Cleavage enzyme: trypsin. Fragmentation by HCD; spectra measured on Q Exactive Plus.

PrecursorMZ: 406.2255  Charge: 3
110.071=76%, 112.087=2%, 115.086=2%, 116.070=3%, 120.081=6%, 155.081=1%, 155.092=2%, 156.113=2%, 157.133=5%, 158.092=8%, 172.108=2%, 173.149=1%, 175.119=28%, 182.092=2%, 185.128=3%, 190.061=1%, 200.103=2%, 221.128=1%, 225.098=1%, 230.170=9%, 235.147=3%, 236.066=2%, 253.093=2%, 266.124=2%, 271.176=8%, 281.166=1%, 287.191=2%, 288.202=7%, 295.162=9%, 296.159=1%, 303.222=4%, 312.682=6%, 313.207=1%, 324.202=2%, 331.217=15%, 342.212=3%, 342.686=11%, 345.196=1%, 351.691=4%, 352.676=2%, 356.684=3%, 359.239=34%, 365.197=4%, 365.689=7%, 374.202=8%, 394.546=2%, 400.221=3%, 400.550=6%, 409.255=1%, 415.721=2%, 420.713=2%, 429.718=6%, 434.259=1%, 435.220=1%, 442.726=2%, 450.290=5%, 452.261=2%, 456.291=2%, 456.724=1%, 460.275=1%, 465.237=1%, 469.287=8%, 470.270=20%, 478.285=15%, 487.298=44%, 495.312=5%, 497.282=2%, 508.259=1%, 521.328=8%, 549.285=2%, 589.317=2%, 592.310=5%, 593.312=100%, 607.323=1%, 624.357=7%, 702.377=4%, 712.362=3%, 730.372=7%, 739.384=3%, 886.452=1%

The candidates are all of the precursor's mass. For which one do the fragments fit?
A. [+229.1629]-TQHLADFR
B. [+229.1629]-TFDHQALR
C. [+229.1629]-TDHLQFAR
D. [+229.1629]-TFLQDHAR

B: [+229.1629]-TFDHQALR. Number of matched b and y ions: 4 for A, 15 for B, 3 for C and 5 for D.

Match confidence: very high, 99%
Peaks accounted for: {"593.312": "b3", "110.071": "immonium H", "487.298": "y4", "359.239": "y3", "175.119": "y1", "470.270": "y4-NH3", "331.217": "b1", "478.285": "b2", "230.170": "whole tag", "271.176": "y2-NH3", "158.092": "y1-NH3", "469.287": "y4-H2O", "288.202": "y2", "730.372": "b4", "365.689": "b4^2", "624.357": "y5", "312.682": "y5^2", "120.081": "immonium F", "429.718": "b5^2", "400.550": "precursor-NH3^3", "450.290": "a2", "157.133": "internal AL-CO", "303.222": "a1", "702.377": "a4", "356.684": "b4-H2O^2", "712.362": "b4-H2O", "739.384": "y6", "342.212": "y3-NH3", "185.128": "internal AL", "400.221": "precursor-H2O^3", "200.103": "internal QA", "266.124": "internal HQ", "112.087": "immonium R-NH3", "253.093": "internal DH", "420.713": "b5-H2O^2", "172.108": "internal QA-CO", "225.098": "internal DH-CO", "460.275": "b2-H2O", "456.724": "b6-NH3^2", "465.237": "b6^2", "886.452": "y7", "435.220": "y7-NH3^2"}